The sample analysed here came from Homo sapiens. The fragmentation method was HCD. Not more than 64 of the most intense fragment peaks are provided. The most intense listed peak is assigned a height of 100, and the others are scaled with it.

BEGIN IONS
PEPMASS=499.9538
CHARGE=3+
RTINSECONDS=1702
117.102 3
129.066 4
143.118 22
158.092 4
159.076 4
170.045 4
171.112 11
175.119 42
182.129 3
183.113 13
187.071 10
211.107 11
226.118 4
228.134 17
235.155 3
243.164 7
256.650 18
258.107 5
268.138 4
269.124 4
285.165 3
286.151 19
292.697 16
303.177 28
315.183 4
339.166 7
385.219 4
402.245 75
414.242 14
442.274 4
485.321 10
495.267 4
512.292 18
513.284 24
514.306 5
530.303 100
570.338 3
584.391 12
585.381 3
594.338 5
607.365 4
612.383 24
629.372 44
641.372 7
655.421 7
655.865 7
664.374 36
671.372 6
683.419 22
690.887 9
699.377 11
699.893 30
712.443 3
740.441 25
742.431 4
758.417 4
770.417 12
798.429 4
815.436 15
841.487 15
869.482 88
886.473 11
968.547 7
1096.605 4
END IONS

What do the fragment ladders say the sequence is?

Precursor m/z 499.9538, charge 3+, neutral mass 1496.840 Da.

The y-ion series, read from the C-terminus, with a start of 19.018 (water plus a proton):
y1 175.119: +156.101 = R
y2 303.177: +128.058 = Q
y3 402.245: +99.068 = V
y4 530.303: +128.058 = Q
y5 629.372: +99.069 = V
y6 758.417: +129.045 = E
y7 815.436: +57.019 = G
y8 886.473: +71.037 = A
Delta (MH+ - last y): 611.37 = an unread stretch

Beginning at a proton (1.007), read the b ions from the N-terminus:
b? 171.112: +170.105 = tentatively A + V, or G + L/I, order unknown
b? 414.242: +243.130 = tentatively D + K, or R + S, order unknown
b? 612.383: +198.141 = a mass that would fit V + V
b? 683.419: +71.036 = A
b? 740.441: +57.022 = G
b? 869.482: +129.041 = E
b? 968.547: +99.065 = V
b? 1096.605: +128.058 = Q
From the final b ion to the whole peptide (MH+ minus water): 383.23 = an unread stretch

Partial sequence: [170.105][243.130][198.141]AGEVQVQR.

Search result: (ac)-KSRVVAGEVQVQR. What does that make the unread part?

(ac)-K accounts for the 170.105 gap (calc. 170.106).
SR accounts for the 243.130 gap (calc. 243.133).
VV accounts for the 198.141 gap (calc. 198.137).
The peptide's calculated mass is 1496.842 Da.

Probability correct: 0.98
Fragment matches:
y1	175.119
y2	303.177
y3	402.245
y4	530.303
y5	629.372
y6	758.417
y7	815.436
y8	886.473
y12(2+)	664.374
b1	171.112
b3	414.242
b5	612.383
b6	683.419
b7	740.441
b8	869.482
b9	968.547
b10	1096.605
y1-17	158.092
y2-18	285.165
y2-17	286.151
y3-17	385.219
y4-18	512.292
y12-17(2+)	655.865
a1	143.118
a5	584.391
a6	655.421
a7	712.443
a8	841.487
AG internal	129.066
GE-28 internal	159.076
GE internal	187.071
VQ internal	228.134
AGE internal	258.107
SRVV internal	442.274